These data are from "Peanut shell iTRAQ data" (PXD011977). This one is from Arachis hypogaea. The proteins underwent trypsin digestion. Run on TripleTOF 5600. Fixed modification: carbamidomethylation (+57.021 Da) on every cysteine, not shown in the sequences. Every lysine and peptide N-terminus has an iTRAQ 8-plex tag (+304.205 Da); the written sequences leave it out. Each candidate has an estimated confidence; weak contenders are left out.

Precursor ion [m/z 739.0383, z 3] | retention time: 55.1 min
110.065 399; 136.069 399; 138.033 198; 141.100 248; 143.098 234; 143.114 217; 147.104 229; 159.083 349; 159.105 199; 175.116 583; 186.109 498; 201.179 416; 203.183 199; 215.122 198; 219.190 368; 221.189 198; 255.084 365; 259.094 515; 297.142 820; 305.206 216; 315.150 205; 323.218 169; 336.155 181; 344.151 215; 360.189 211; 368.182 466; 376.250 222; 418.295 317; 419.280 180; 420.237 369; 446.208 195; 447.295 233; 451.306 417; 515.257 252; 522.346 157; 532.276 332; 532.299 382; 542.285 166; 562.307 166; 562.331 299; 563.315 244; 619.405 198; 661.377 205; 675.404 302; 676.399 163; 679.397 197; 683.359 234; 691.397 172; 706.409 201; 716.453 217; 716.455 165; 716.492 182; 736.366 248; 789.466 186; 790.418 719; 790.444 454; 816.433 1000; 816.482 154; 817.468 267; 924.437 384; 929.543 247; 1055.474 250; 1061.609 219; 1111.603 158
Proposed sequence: AADLDISAVMGMGFPPYR - 99%
Elemental formula: C92[13C]7H155N24[15N]O28S2
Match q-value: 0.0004
Measured neutral mass: 2214.093 Da
Fragment matches: 175.116 -> y1, 532.276 -> y4, 736.366 -> y6, 924.437 -> y8, 1055.474 -> y9, 376.250 -> b1, 447.295 -> b2, 562.307 -> b3, 675.404 -> b4, 790.418 -> b5, 515.257 -> y4-17